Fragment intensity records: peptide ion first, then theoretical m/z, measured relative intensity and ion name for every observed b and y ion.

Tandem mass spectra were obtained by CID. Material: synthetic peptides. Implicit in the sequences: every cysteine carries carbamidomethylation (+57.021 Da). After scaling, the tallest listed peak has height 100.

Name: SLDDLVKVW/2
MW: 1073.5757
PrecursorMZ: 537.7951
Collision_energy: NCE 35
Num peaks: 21
201.123 17 b(2)
205.097 62 y(1)
266.168 1 y(4)(2+)
304.166 45 y(2)
316.150 12 b(3)
380.224 1 y(6)(2+)
386.216 1 b(7)(2+)
431.177 13 b(4)
432.261 70 y(3)
435.750 12 b(8)(2+)
437.737 3 y(7)(2+)
494.279 6 y(8)(2+)
531.329 33 y(4)
544.261 5 b(5)
643.330 56 b(6)
644.413 25 y(5)
759.440 15 y(6)
771.425 22 b(7)
870.493 100 b(8)
874.467 57 y(7)
987.551 1 y(8)

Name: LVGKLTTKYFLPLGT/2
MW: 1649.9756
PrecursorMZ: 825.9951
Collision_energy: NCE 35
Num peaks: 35
270.181 1 b(3)
290.171 1 y(3)
387.224 40 y(4)
398.276 3 b(4)
421.279 1 b(8)(2+)
469.771 1 y(8)(2+)
500.308 10 y(5)
511.360 8 b(5)
570.819 1 y(10)(2+)
576.345 1 b(10)(2+)
612.408 5 b(6)
627.361 1 y(11)(2+)
632.887 2 b(11)(2+)
647.376 2 y(6)
681.413 7 b(12)(2+)
691.408 2 y(12)(2+)
713.456 5 b(7)
719.919 15 y(13)(2+)
737.955 31 b(13)(2+)
766.466 22 b(14)(2+)
769.453 2 y(14)(2+)
810.440 4 y(7)
841.551 7 b(8)
938.535 5 y(8)
1004.614 6 b(9)
1039.582 8 y(9)
1140.630 15 y(10)
1151.682 17 b(10)
1253.714 14 y(11)
1264.766 100 b(11)
1361.819 1 b(12)
1381.809 1 y(12)
1438.830 2 y(13)
1474.903 1 b(13)
1531.925 1 b(14)

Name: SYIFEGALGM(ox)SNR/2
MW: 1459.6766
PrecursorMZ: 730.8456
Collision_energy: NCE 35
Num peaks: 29
251.103 9 b(2)
289.162 5 y(2)
347.171 1 y(6)(2+)
364.187 14 b(3)
376.194 15 y(3)
382.690 1 y(7)(2+)
411.200 1 y(8)(2+)
475.722 5 y(9)(2+)
511.255 5 b(4)
523.229 16 y(4)
549.256 13 y(10)(2+)
580.251 100 y(5)
605.798 16 y(11)(2+)
640.298 20 b(5)
687.330 3 y(12)(2+)
693.335 36 y(6)
697.319 5 b(6)
764.372 12 y(7)
768.356 16 b(7)
821.393 61 y(8)
881.440 43 b(8)
938.462 9 b(9)
950.436 25 y(9)
1085.497 11 b(10)
1097.504 33 y(10)
1172.529 7 b(11)
1210.589 4 y(11)
1286.572 5 b(12)
1373.652 1 y(12)

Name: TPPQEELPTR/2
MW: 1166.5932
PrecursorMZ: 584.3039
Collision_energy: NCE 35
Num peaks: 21
175.119 1 y(1)
199.108 6 b(2)
276.167 1 y(2)
296.160 1 b(3)
372.698 1 y(6)(2+)
373.219 15 y(3)
424.219 2 b(4)
436.727 1 y(7)(2+)
485.254 100 y(8)(2+)
486.303 10 y(4)
533.780 50 y(9)(2+)
553.262 5 b(5)
615.346 7 y(5)
682.304 4 b(6)
744.389 12 y(6)
795.388 9 b(7)
872.447 6 y(7)
892.441 1 b(8)
969.500 64 y(8)
993.489 1 b(9)
1066.553 1 y(9)

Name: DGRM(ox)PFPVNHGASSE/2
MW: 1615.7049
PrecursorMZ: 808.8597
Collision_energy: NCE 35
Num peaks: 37
235.092 2 y(2)
322.124 2 y(3)
329.157 7 b(3)
351.146 1 y(7)(2+)
393.162 1 y(4)
409.187 1 b(7)(2+)
449.207 1 y(9)(2+)
450.183 7 y(5)
476.192 8 b(4)
515.742 2 b(9)(2+)
571.267 1 y(11)(2+)
573.245 1 b(5)
584.272 10 b(10)(2+)
587.242 28 y(6)
612.783 22 b(11)(2+)
644.785 3 y(12)(2+)
648.301 34 b(12)(2+)
691.817 29 b(13)(2+)
701.285 33 y(7)
720.313 67 b(6)
722.836 5 y(13)(2+)
735.333 17 b(14)(2+)
751.346 100 y(14)(2+)
800.353 70 y(8)
817.366 1 b(7)
897.406 79 y(9)
916.435 30 b(8)
1030.477 29 b(9)
1044.474 3 y(10)
1141.527 19 y(11)
1167.536 23 b(10)
1224.558 6 b(11)
1288.563 4 y(12)
1295.595 1 b(12)
1382.627 1 b(13)
1469.659 1 b(14)
1501.685 1 y(14)

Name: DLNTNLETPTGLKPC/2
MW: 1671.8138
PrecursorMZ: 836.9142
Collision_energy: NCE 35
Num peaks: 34
276.101 37 y(2)
343.161 2 b(3)
404.196 36 y(3)
437.229 1 y(8)(2+)
444.209 5 b(4)
501.750 1 y(9)(2+)
517.280 3 y(4)
558.252 4 b(5)
558.292 4 y(10)(2+)
574.302 17 y(5)
615.313 1 y(11)(2+)
665.837 2 y(12)(2+)
671.336 22 b(6)
675.349 3 y(6)
699.367 1 b(13)(2+)
722.859 13 y(13)(2+)
747.894 6 b(14)(2+)
772.402 100 y(7)
779.401 7 y(14)(2+)
800.378 22 b(7)
873.450 66 y(8)
901.426 25 b(8)
998.479 1 b(9)
1002.492 50 y(9)
1099.527 8 b(10)
1115.577 23 y(10)
1156.548 3 b(11)
1229.620 13 y(11)
1269.632 42 b(12)
1330.667 7 y(12)
1397.727 53 b(13)
1444.710 1 y(13)
1494.780 1 b(14)
1557.794 1 y(14)

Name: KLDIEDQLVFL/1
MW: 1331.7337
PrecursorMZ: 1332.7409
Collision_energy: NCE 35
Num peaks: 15
378.239 1 y(3)
470.297 1 b(4)
491.323 1 y(4)
599.340 6 b(5)
619.381 1 y(5)
714.367 23 b(6)
734.408 1 y(6)
842.425 7 b(7)
863.451 1 y(7)
955.509 29 b(8)
976.535 1 y(8)
1054.578 100 b(9)
1091.562 1 y(9)
1201.646 71 b(10)
1204.646 1 y(10)

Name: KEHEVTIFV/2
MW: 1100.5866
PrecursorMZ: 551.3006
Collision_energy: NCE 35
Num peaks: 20
258.145 1 b(2)
265.155 26 y(2)
312.161 1 b(5)(2+)
362.685 2 b(6)(2+)
378.239 1 y(3)
395.204 3 b(3)
419.227 11 b(7)(2+)
422.732 1 y(7)(2+)
479.286 18 y(4)
487.253 1 y(8)(2+)
492.761 100 b(8)(2+)
524.246 3 b(4)
578.355 1 y(5)
623.315 11 b(5)
707.397 1 y(6)
724.362 5 b(6)
837.446 38 b(7)
844.456 1 y(7)
973.499 1 y(8)
984.515 5 b(8)

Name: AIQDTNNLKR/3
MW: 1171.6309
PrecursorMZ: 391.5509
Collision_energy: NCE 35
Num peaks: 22
152.111 1 y(2)(2+)
175.119 1 y(1)
185.128 14 b(2)
208.653 1 y(3)(2+)
265.674 1 y(4)(2+)
303.214 1 y(2)
313.187 4 b(3)
322.696 1 y(5)(2+)
373.219 5 y(6)(2+)
416.298 1 y(3)
428.214 1 b(4)
430.733 17 y(7)(2+)
494.762 100 y(8)(2+)
499.767 1 b(9)(2+)
529.262 1 b(5)
530.341 1 y(4)
551.304 1 y(9)(2+)
643.305 1 b(6)
644.384 1 y(5)
745.432 1 y(6)
757.348 1 b(7)
860.458 1 y(7)

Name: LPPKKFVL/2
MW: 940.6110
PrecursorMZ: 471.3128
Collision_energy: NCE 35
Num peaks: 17
211.144 15 b(2)
231.170 1 y(2)
308.197 1 b(3)
317.718 1 y(5)(2+)
356.231 1 b(6)(2+)
366.244 14 y(6)(2+)
378.239 1 y(3)
405.765 18 b(7)(2+)
414.771 100 y(7)(2+)
436.292 1 b(4)
506.334 2 y(4)
564.387 1 b(5)
634.429 2 y(5)
711.455 1 b(6)
731.481 68 y(6)
810.524 3 b(7)
828.534 4 y(7)

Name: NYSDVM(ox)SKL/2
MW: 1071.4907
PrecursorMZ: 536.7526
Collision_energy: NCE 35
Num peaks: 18
260.197 2 y(2)
278.114 32 b(2)
297.170 1 y(5)(2+)
347.229 6 y(3)
365.146 4 b(3)
398.199 1 y(7)(2+)
471.205 35 b(8)(2+)
479.731 15 y(8)(2+)
480.173 9 b(4)
494.264 7 y(4)
579.241 4 b(5)
593.333 6 y(5)
708.360 16 y(6)
726.276 5 b(6)
795.392 100 y(7)
813.308 5 b(7)
941.403 9 b(8)
958.455 1 y(8)

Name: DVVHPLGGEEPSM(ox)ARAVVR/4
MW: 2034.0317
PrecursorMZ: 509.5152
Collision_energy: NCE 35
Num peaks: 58
175.119 1 y(1)
187.132 13 y(3)(2+)
215.103 9 b(2)
224.482 1 y(6)(3+)
226.119 1 b(4)(2+)
273.494 1 y(7)(3+)
274.187 1 y(2)
302.504 1 y(8)(3+)
314.171 1 b(3)
331.187 1 b(6)(2+)
334.855 22 y(9)(3+)
336.219 1 y(6)(2+)
359.698 5 b(7)(2+)
373.256 3 y(3)
388.208 1 b(8)(2+)
409.737 1 y(7)(2+)
420.884 1 y(11)(3+)
444.293 2 y(4)
451.230 3 b(4)
452.730 11 b(9)(2+)
453.253 11 y(8)(2+)
458.898 2 y(13)(3+)
496.593 3 y(14)(3+)
501.779 56 y(9)(2+)
517.251 3 b(10)(2+)
528.944 3 y(15)(3+)
531.256 3 b(15)(3+)
548.283 1 b(5)
554.935 2 b(16)(3+)
565.777 2 b(11)(2+)
566.301 8 y(10)(2+)
574.630 5 y(16)(3+)
600.394 3 y(5)
607.653 100 y(17)(3+)
609.293 3 b(12)(2+)
620.981 1 b(18)(3+)
630.822 2 y(11)(2+)
640.676 2 y(18)(3+)
659.333 1 y(12)(2+)
661.367 3 b(6)
682.811 1 b(13)(2+)
687.843 3 y(13)(2+)
718.330 2 b(14)(2+)
718.388 2 b(7)
744.385 1 y(14)(2+)
775.410 2 b(8)
792.912 10 y(15)(2+)
818.466 1 y(7)
831.899 1 b(16)(2+)
861.441 1 y(16)(2+)
881.433 1 b(17)(2+)
904.452 4 b(9)
905.499 1 y(8)
930.967 1 b(18)(2+)
960.510 1 y(18)(2+)
1033.495 3 b(10)
1130.548 1 b(11)
1260.636 1 y(11)